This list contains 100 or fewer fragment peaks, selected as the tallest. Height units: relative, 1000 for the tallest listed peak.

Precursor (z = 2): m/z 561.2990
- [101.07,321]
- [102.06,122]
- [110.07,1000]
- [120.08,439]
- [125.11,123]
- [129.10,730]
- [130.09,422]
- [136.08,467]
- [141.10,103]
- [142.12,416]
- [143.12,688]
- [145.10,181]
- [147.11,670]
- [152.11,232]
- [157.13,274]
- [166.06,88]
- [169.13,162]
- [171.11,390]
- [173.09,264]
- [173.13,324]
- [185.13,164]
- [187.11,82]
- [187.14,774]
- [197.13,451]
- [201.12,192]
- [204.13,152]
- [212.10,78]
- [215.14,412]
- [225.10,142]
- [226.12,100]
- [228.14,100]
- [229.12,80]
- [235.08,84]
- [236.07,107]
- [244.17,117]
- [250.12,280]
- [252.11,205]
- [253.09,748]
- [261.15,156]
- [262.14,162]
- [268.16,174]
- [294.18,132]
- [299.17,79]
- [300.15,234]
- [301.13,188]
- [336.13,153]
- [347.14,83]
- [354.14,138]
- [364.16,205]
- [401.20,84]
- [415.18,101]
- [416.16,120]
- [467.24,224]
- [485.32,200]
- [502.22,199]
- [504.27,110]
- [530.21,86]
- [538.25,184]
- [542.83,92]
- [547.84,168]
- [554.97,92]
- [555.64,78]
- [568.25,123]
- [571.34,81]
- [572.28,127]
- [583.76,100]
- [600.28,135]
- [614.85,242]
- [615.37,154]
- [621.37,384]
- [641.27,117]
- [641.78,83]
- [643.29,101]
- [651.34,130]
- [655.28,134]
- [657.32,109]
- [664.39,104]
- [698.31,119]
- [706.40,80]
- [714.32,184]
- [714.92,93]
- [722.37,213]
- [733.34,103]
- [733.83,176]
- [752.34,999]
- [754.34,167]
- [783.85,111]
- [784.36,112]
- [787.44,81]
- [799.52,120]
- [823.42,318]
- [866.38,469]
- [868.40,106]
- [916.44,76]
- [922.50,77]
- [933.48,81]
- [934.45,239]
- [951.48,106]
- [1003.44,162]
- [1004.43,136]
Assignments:
| m/z | ion |
|---|---|
| 147.11 | y(1) |
| 294.18 | y(2) |
| 538.25 | y(4) |
| 651.34 | y(5) |
| 722.37 | y(6) |
| 823.42 | y(7) |
| 951.48 | y(8) |
| 171.11 | b(2) |
| 299.17 | b(3) |
| 129.10 | y(1)-H2O |
| 130.09 | y(1)-NH3 |
| 934.45 | y(8)-NH3 |
| 467.24 | y(8)-H2O++ |
| 143.12 | a(2) |
| 300.15 | int(ALD) |
| 401.20 | int(TALD) |
| 101.07 | imm Q |
| 102.06 | imm E |
| 120.08 | imm F |
Best candidate: AVQTALDEFK - very high, 99%
Mods: none
Elemental formula: C50H80N12O17
Intensity explained: 27%
Bonds covered: 7 of 9
Protein match: RB1-inducible coiled-coil protein 1 (Rb1cc1, Q9ESK9)
Residues: 1237-1246
Species: Mus musculus

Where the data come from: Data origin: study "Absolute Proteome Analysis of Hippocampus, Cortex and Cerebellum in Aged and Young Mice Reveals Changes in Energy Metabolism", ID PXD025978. The biological source of the sample is Mus musculus. Sample details: strain: C57BL/10J; extract: SDS lysate, MED FASP LysC and trypsin digest. Digested with trypsin. Fragmentation by HCD; spectra measured on Q Exactive HF.